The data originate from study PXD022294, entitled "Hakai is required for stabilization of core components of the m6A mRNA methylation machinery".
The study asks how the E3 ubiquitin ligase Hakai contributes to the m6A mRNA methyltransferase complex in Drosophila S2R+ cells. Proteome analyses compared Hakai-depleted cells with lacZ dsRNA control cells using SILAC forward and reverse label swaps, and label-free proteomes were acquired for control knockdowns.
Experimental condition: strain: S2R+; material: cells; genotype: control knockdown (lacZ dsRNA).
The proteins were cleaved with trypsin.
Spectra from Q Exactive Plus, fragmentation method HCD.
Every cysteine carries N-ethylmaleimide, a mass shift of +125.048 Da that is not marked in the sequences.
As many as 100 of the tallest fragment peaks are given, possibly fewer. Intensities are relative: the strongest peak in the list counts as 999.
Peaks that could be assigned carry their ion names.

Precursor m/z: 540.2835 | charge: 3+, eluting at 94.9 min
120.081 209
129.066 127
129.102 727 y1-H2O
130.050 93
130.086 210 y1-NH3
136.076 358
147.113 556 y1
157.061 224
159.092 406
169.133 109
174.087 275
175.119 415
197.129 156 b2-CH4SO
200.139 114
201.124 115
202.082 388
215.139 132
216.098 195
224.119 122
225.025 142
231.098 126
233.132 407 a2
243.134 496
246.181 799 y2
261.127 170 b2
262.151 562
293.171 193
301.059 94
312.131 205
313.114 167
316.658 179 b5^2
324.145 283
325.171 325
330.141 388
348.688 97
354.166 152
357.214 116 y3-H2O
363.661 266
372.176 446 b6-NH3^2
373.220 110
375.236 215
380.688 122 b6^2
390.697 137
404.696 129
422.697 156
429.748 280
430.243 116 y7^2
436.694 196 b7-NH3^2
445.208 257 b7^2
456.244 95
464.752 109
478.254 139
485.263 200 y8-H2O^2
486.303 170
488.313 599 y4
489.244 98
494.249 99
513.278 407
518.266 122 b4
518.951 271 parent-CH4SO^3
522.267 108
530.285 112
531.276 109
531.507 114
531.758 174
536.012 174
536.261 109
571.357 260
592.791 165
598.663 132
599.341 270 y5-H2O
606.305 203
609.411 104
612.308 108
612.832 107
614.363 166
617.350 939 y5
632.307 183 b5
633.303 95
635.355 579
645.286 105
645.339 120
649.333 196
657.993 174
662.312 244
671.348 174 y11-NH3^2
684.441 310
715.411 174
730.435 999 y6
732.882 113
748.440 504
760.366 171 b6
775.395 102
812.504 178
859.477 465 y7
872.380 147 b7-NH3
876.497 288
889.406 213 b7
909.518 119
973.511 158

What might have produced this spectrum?
M[+15.9949]LKENQEIELEVK
Conf.: 0.99
Apparently also in the isolation window: WHYGEKDNLYHTQLTPR (4+), giving y1 175.12, b2 324.15, y3 373.22, y4 486.30, y5 614.36, y6 715.41